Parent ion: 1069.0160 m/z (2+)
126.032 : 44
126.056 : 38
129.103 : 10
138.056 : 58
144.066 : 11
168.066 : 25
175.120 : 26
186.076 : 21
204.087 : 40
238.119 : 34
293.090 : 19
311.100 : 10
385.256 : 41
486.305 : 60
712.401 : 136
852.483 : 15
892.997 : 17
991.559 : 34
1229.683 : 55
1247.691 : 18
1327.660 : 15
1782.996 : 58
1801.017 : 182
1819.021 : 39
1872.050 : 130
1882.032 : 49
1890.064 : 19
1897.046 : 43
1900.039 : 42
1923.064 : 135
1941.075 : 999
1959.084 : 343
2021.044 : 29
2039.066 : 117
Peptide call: S[Phospho]APPQLFARPLS[Phospho]PETPIR
Reliability: 90%
Modifications: phosphorylation on S1 and phosphorylation on S12
Chemical formula: C90H147N25O31P2
Theoretical neutral mass: 2136.0170 Da
Precursor error: +0.2 ppm
Explained intensity: 23%
Bonds covered: 4 of 17
Protein match: Uncharacterized protein (A0A913Y6X3)
Location: 552-569
Measured neutral mass: 2136.017 Da
Residues the ladder does not order: S1-S12, P13-E14, P16-I17
Ions assigned: y1 (175.120) | y3 (385.256) | y4 (486.305) | y6 (712.401) | y9-H3PO4 (991.559) | y15-H3PO4(2+) (852.483) | y16-H3PO4 (1801.017) | y17-H3PO4 (1872.050) | b3-H3PO4 (238.119) | b12-H3PO4 (1327.660)

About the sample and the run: Sample from Exaiptasia diaphana. Enzyme: trypsin. Processing: isotope clusters collapsed and converted to charge 1; other peaks left as measured.